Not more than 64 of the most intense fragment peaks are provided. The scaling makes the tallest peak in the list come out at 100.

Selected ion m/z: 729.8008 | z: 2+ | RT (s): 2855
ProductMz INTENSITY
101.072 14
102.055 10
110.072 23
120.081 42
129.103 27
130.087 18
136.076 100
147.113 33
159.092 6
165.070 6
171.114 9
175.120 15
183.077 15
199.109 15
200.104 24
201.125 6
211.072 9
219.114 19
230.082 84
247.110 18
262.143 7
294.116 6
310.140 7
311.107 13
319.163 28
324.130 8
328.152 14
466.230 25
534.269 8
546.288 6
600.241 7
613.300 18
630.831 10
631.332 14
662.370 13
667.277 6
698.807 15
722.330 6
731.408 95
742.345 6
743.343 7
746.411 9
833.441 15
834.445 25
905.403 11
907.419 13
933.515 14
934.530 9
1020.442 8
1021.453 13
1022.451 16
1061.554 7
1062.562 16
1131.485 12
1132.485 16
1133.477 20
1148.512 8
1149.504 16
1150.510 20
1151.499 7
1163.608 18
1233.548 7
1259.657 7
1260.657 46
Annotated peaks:
y1 +K	147.11
y2 +D	262.14
y3 +G	319.16
y4 +F	466.23
y5 +F	613.30
y6 +E	742.35
y7 +Y	905.40
y8 +D	1020.44
y9 +Q	1148.51
b2 +YM(ox)	311.11
y1-H2O	129.10
y1-NH3	130.09
y9-NH3	1131.49
b2-CH4SO	247.11
imm(Q)	101.07
imm(E)	102.06
imm(F)	120.08
imm(Y)	136.08
y9-NH3 M+1	1132.49
First choice: YM(ox)QDYEFFGDK
How sure: firm
Modifications: oxidation on M2; Elemental formula: C67H87N13O22S; Mass error: +4.2 ppm; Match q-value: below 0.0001

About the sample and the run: organism=Saccharomyces cerevisiae. Recorded for this sample: material: mitochondria; genotype: wild type; method: Orbitrap Exploris 480, DDA positive mode. Proteolytic enzyme: trypsin. Fragmentation = HCD.